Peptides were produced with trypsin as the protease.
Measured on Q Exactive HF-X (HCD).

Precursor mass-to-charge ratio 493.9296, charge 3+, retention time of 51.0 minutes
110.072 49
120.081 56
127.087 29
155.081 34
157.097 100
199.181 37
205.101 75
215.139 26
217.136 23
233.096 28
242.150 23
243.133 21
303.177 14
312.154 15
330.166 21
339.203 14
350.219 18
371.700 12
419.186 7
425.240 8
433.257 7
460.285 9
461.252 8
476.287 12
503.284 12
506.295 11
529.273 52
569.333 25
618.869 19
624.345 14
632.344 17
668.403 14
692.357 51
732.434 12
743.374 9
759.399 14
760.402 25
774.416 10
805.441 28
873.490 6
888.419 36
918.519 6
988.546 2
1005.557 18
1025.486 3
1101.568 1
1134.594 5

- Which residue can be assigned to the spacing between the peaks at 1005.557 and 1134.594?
  Observed 129.037, residue mass 129.043, matched to glutamate (E).

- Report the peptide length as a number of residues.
  Residues: 14.

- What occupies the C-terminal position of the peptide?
  Lysine, i.e. K.

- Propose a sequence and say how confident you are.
  TMLESLIADKSGSK
Conf.: confident

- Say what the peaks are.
  205.101: a2
233.096: b2
312.154: int. LES-H2O
330.166: int. LES
503.284: y10++
506.295: y5
624.345: y12++
692.357: y7
805.441: y8
918.519: y9
1005.557: y10
1134.594: y11

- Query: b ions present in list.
  b2.

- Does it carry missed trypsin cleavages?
  The count is 1, after K10.

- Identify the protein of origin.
  Cytoplasmic FMR1-interacting protein 1 (Cyfip1, Q7TMB8), residues 564 to 577; the same sequence is also encoded elsewhere (other genes: 1).